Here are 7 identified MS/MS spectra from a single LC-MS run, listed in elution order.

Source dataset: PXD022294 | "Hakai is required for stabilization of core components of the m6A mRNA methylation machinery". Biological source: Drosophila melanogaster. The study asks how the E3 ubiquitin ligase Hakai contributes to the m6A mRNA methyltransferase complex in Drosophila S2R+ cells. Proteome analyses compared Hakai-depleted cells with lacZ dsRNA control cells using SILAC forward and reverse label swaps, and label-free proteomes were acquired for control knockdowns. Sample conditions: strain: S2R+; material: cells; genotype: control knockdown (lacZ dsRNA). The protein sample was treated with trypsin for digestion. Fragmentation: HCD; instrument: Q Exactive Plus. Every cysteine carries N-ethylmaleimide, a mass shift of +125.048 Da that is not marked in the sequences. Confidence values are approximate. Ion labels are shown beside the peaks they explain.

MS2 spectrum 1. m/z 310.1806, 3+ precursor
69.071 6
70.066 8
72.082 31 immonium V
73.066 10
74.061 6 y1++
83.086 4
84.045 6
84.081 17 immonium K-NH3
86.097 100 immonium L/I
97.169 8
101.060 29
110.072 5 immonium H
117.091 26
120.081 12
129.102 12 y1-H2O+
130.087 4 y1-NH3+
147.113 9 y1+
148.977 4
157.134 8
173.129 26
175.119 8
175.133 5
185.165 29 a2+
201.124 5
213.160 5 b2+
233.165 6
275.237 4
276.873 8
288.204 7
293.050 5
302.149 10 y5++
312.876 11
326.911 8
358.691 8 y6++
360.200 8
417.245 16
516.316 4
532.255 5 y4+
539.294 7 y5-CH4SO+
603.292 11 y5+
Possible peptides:
1. LVIAHM[Oxidation]TK: confident
Error: -1.3 ppm

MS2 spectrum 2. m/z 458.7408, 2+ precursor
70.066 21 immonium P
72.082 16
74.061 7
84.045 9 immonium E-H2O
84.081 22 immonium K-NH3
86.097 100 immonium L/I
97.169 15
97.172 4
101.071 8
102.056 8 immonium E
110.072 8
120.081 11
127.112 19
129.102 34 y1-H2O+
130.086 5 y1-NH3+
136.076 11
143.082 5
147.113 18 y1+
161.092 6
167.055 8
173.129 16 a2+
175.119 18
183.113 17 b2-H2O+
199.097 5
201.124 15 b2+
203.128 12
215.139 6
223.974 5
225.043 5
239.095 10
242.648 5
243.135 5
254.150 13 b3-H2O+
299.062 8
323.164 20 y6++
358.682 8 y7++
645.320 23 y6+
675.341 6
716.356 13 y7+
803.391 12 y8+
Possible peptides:
1. LSAPNAESK: confident
Error: +1.0 ppm

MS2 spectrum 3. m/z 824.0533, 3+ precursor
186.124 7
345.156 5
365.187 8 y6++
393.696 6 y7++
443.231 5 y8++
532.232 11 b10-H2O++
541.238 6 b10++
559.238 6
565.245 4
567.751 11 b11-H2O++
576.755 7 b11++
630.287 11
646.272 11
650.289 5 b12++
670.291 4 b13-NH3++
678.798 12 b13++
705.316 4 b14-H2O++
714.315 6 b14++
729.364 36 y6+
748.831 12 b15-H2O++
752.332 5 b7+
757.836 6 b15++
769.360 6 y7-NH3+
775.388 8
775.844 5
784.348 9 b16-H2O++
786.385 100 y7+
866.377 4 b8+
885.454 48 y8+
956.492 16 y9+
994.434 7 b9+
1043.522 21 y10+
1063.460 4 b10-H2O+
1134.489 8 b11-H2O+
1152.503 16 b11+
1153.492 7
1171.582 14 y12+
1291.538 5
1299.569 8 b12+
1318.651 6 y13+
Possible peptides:
1. NQDHGSLNQSAFGASAVGPNSQQR: confident
Error: -0.0 ppm; Protein: 5'-3' exoribonuclease 2 homolog (Rat1, Q9VM71)

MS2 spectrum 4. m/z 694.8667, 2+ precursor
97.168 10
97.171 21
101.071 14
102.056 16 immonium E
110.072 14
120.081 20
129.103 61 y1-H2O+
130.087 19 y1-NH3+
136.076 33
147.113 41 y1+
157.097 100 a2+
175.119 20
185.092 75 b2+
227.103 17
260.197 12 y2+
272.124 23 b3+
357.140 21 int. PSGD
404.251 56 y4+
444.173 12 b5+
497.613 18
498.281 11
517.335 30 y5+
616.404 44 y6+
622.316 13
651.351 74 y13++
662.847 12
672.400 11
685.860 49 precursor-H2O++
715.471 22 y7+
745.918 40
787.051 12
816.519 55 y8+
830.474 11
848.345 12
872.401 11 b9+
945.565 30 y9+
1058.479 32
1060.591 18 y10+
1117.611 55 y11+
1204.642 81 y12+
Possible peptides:
1. SPSGDETVVIGSIK: confident
Error: -0.5 ppm; Protein: Isoleucine--tRNA ligase, cytoplasmic (IleRS, Q8MSW0)

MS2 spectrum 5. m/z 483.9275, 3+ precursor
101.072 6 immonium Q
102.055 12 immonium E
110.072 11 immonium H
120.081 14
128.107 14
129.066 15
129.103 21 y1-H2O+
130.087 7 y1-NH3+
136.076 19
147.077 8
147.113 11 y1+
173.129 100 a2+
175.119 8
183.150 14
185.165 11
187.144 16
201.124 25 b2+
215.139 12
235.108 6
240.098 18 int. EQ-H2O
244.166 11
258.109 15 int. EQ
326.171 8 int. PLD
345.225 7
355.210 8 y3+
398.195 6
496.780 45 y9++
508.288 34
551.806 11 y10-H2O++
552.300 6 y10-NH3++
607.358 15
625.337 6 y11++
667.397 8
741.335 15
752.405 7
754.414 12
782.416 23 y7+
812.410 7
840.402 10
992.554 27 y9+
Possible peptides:
1. SLEQPLDALQHAK: confident
Error: -1.2 ppm; Protein: Muscle-specific protein 300 kDa (Msp300, M9MRD1)

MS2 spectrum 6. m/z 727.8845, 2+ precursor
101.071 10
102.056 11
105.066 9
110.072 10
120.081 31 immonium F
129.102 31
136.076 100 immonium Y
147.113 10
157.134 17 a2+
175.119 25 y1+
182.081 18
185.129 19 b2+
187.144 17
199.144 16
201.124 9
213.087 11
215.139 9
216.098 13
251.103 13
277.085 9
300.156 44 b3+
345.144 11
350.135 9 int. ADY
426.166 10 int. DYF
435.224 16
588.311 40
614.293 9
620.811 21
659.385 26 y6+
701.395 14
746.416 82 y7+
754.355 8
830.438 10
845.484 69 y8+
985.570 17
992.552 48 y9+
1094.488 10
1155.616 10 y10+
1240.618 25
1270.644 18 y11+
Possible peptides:
1. LADYFVSGSNLLR: confident
Error: -1.4 ppm; Protein: Integrator complex subunit 7 (defl, Q9VT41)

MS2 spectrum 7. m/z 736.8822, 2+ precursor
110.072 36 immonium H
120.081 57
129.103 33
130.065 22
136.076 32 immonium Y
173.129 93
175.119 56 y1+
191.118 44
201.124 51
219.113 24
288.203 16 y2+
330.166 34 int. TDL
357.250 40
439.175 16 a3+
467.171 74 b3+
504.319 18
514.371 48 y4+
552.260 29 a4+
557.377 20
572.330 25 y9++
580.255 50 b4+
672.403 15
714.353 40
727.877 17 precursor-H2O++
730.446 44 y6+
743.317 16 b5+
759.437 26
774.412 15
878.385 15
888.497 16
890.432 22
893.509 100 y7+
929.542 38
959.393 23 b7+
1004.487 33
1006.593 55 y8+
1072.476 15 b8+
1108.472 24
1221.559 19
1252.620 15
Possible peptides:
1. CTHLYTDLLIR: confident
Error: +0.3 ppm; Protein: Nucleoporin Nup188 (Nup188, A0A0B4K859)